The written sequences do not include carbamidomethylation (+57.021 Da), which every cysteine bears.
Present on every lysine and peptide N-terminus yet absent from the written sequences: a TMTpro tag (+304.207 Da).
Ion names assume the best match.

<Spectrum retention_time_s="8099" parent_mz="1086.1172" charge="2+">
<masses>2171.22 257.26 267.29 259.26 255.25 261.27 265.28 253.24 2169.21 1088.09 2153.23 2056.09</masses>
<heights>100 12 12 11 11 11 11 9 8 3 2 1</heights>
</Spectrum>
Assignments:
* 2171.22 = p
Peptide call: SLEEAQLMLTSNVK
Confidence in the match: 60%
Measured neutral mass: 2170.220 Da

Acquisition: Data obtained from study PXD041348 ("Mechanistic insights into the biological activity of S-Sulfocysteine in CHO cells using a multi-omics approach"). The sample comes from Cricetulus griseus. Experimental condition: run type: fraction series; strain: CHO-K1 GS; material: cells; extract: tryptic peptides, high pH reversed-phase fraction; fraction: fraction 3. Digestion of the proteins employed trypsin. Acquisition was done on timsTOF Pro.